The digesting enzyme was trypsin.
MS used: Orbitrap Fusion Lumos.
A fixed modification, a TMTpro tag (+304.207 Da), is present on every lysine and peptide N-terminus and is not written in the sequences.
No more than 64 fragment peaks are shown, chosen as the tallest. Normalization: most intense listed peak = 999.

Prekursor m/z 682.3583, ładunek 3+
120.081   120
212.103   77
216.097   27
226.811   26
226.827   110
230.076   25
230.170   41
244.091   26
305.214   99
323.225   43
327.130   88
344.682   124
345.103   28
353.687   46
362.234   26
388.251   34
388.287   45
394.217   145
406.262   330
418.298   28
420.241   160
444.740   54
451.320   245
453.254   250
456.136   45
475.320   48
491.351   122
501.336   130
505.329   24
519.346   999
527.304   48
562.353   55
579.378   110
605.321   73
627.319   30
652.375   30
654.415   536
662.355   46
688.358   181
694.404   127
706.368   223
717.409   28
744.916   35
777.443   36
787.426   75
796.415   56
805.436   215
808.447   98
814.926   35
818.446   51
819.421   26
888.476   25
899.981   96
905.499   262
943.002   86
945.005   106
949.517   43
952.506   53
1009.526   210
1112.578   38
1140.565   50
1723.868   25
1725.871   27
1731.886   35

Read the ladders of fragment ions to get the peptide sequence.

In neutral form, the 3+ precursor at m/z 682.3583 has a mass of 2044.053 Da.

y fragments, read from the C-terminus, starting with one water and one proton (19.018):
y1 451.320: +432.302 = K(+304.21)
y2 579.378: +128.058 = Q
y3 694.404: +115.026 = D
y4 808.447: +114.043 = N
y5 905.499: +97.052 = P
The gap from the last y ion to the whole peptide (MH+) is 1139.56, which corresponds to an open gap

From a start of one proton (1.007), the b ions read from the N-terminal end:
b1 420.241: +419.234 = a mass that would fit D, after taking off the terminal +304.21
b 605.321: +185.080 = a gap, perhaps A + N, or G + Q
b 706.368: +101.047 = T
b 805.436: +99.068 = V
b 952.506: +147.070 = F
b 1009.526: +57.020 = G
b 1140.565: +131.039 = M

Partial sequence: {419.234}{185.080}TVFGMPNDQK.

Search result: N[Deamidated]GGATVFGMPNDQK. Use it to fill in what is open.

419.234 = [TMTpro]-N[Deamidated] (calculated 419.234)
185.080 = GGA (calculated 185.080)
The peptide's calculated mass is 2044.054 Da.

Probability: 99%
Fragment assignments: immonium F 120.081, intact tag 305.214, int(PND) 327.130, b1 420.241, y5-17^2 444.740, y1 451.320, y5^2 453.254, y2-17 562.353, y2 579.378, b4 605.321, b5-18 688.358, y3 694.404, b5 706.368, a6 777.443, b6-18 787.426, b6 805.436, y4 808.447, y5-17 888.476, y5 905.499, b7 952.506, b8 1009.526, a9 1112.578, b9 1140.565